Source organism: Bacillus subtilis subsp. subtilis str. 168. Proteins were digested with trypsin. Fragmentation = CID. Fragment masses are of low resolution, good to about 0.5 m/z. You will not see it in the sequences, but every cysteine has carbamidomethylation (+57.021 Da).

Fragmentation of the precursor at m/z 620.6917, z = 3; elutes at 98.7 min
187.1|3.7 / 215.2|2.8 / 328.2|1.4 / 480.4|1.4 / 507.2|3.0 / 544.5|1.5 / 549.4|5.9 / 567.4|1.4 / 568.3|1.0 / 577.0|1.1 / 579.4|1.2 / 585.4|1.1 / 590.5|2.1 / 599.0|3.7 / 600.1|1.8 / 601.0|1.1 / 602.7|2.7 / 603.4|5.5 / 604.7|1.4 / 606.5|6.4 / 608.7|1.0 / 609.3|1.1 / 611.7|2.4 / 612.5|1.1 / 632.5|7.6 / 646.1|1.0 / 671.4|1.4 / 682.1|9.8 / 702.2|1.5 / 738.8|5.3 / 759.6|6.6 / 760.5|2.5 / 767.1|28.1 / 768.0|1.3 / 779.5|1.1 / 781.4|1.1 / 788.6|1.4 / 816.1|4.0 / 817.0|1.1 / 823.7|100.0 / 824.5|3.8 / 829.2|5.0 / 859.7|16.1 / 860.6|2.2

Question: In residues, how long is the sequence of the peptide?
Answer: Length: 18 residues.

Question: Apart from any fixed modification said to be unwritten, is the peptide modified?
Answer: No modifications to list.

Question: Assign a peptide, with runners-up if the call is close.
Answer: TILGLVPRASGDISIYGK (very high)

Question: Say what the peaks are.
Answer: y16 2+ (823.7) | y15 2+ (767.1) | y13 2+ or b14-H2O 2+ (682.1) | y12 2+ (632.5) | b16 2+ (829.2) | b2 (215.2)

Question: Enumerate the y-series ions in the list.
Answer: y12, y15 and y16.

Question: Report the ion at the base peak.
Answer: m/z 823.7 represents y16 2+, namely the last 16 residues (LGLVPRASGDISIYGK), charge 2+.

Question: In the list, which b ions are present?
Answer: b2 and b16.